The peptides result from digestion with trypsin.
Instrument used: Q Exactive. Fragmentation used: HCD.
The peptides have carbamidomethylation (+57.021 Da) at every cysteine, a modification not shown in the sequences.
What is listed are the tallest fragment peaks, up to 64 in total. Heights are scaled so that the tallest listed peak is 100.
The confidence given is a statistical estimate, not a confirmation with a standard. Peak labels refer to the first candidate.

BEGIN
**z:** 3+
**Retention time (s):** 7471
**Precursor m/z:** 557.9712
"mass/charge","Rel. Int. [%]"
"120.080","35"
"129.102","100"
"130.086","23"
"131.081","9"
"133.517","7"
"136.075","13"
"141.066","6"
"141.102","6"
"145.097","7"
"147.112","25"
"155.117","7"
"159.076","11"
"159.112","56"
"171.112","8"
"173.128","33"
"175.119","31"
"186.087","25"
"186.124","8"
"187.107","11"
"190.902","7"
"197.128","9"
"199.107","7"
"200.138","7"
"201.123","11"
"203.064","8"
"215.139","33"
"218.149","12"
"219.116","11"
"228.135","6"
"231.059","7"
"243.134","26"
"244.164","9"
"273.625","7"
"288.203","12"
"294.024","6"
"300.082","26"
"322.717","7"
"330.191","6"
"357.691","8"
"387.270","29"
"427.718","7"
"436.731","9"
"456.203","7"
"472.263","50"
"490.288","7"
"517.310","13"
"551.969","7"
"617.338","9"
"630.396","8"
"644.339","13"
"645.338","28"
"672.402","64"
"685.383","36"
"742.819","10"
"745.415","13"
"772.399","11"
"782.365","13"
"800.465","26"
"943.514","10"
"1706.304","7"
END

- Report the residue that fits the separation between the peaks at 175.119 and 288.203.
  The two peaks differ by 113.084; this matches leucine or isoleucine (L/I), residue mass 113.084.

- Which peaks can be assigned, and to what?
  175.119 y1, 288.203 y2, 387.270 y3, 672.402 y6, 800.465 y7, 772.399 y15 2+, 186.124 b2, 357.691 b7 2+, 436.731 b9 2+, 427.718 b9-H2O 2+, 551.969 p-H2O 3+

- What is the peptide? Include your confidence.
  KGDGKIDSAQLGDVLR (0.99)

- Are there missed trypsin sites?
  The count is 2, after K1 and K5.

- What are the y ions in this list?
  y1, y2, y3, y6, y7 and y15.

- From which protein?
  EF-hand domain-containing protein (TRIADDRAFT_60842, B3S9B3, Trichoplax adhaerens), residues 22 to 37.

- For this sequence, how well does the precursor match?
  Theory gives m/z 557.9723; the error is then -2.0 ppm.